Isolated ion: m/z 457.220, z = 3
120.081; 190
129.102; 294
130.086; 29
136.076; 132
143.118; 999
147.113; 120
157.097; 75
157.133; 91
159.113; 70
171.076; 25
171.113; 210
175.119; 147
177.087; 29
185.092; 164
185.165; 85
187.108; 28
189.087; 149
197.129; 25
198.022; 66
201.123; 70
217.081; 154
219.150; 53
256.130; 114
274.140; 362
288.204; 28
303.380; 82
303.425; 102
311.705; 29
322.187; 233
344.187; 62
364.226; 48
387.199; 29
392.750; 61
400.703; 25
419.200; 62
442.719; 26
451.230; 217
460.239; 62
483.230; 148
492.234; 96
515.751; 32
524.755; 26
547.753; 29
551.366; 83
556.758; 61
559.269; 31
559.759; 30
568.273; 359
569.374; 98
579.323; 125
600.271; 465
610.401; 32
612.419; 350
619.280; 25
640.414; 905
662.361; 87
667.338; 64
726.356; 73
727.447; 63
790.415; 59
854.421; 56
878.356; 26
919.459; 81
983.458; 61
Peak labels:
175.119 y_1 +R
322.187 y_2 +F
451.230 y_3 +E
579.323 y_4 +K
726.356 y_5 +M[+15.9949]
854.421 y_6 +Q
983.458 y_7 +E
492.234 y_7^2
556.758 y_8^2 +E
600.271 y_9^2 +S
171.113 b_2 +GL
662.361 y_5-CH4SO
790.415 y_6-CH4SO
419.200 y_6-NH3^2
919.459 y_7-CH4SO
483.230 y_7-H2O^2
524.755 y_8-CH4SO^2
547.753 y_8-H2O^2
568.273 y_9-CH4SO^2
143.118 a_2
120.081 imm F
Interpretation: GLSEEQM[+15.9949]KEFR
Assignment confidence: 0.99
PTMs: oxidation on M7
Elemental formula: C57H92N16O21S
Theoretical neutral mass: 1368.6344 Da
Share of listed intensity explained: 46%
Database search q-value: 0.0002

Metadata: The sample is from Stylophora pistillata. The sample: material: whole body tissue; treatment: seawater pCO2 ~480 ppm (control); time: 62 days; medium: seawater at 28 C; method: Q Exactive HF, label-free. Digested with trypsin. Fragmented using HCD.